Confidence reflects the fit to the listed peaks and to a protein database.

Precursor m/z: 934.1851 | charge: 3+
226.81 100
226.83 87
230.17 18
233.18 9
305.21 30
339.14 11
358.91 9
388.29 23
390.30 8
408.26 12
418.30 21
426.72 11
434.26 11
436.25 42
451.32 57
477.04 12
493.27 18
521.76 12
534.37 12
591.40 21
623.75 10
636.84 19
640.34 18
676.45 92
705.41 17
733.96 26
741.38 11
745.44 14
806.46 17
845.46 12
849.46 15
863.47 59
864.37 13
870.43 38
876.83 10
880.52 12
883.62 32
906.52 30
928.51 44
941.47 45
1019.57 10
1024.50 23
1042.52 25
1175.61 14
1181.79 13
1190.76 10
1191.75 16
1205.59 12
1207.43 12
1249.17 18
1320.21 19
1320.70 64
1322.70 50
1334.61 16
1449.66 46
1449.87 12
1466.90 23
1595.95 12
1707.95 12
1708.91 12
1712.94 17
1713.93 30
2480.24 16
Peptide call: (+304.21)-MGFTEATYEN(+0.98)GINALK(+304.21)K(+304.21) (confidence 0.98)
Elemental formula: C107[13C]21H205N23[15N]6O37S
Matched intensity: 44%
Cleavages seen: 14 of 16
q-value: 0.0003
Source protein: Phospholipid/glycerol acyltransferase domain-containing protein (Bd2719, Q6MJQ1)
Residues: 106-122
Species: Bdellovibrio bacteriovorus
Stretches of unproven order: G11-I12, A14-L15
Assignments: cleaved tag (305.21) | a1 (408.26) | b1 (436.25) | y1 (451.32) | b2 (493.27) | y4 2+ (534.37) | y5 2+ (591.40) | b3 (640.34) | y7 2+ (676.45) | y8 2+ (733.96) | b4 (741.38) | b5 (870.43) | y2 (883.62) | p-NH3 3+ (928.51) | b6 (941.47) | b7-H2O (1024.50) | b7 (1042.52) | b16 2+ (1175.61) | y5 (1181.79) | b8 (1205.59) | b9 (1334.61) | b10 (1449.66) | y8 (1466.90) | y9 (1595.95)

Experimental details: The protein sample was treated with trypsin for digestion. Mass spectrometer: Orbitrap Fusion Lumos.